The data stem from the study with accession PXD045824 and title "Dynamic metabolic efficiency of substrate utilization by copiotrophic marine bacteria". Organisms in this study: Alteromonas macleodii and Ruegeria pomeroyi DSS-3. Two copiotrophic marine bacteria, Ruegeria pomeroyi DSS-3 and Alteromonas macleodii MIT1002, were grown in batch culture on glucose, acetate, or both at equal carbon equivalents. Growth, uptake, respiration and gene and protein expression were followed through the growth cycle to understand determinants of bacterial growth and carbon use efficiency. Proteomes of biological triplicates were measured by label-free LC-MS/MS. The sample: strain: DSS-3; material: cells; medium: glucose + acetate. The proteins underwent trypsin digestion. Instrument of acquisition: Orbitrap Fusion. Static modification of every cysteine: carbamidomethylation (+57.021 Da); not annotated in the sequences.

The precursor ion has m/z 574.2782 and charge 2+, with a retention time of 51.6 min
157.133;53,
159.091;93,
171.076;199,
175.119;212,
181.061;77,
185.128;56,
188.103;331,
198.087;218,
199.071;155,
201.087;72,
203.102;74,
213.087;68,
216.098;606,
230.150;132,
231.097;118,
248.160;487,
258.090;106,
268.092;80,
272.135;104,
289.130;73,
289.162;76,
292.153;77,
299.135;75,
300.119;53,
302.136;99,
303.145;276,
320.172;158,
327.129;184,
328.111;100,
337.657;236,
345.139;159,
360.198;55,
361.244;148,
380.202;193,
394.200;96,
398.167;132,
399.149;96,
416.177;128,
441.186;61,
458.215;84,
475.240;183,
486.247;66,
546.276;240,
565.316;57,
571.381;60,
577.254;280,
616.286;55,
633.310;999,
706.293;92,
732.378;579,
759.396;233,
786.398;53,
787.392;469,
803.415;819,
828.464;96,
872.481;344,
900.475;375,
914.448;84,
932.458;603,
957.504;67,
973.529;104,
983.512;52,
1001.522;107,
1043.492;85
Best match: NTEAVSAWNR
Confidence in the match: 99%
Mods: none
Molecular formula: C48H74N16O17
Error: +0.1 ppm
Intensity explained: 56%
Backbone bonds with an ion: 8 of 9
Fragment annotation:
imm(W) 159.091
y1 175.119
a2 188.103
b2-H2O 198.087
b2-NH3 199.071
EA internal 201.087
TE-CO internal 203.102
TE-H2O internal 213.087
b2 216.098
TE internal 231.097
y2-NH3 272.135
y2 289.162
TEA internal 302.136
b3-H2O 327.129
b3-NH3 328.111
b3 345.139
b4-H2O 398.167
b4-NH3 399.149
b4 416.177
y3-NH3 458.215
y3 475.240
y4 546.276
y5-NH3 616.286
y5 633.310
y6 732.378
y7 803.415
y8-H2O 914.448
y8 932.458
Another precursor seems to contribute: YRPCPLLTK/2 at m/z 574.32, with y2 248.160, b2 320.172, y3 361.244, y5 571.381, b4 577.254, b6 787.392, y7 828.464, b7 900.475, b8 1001.522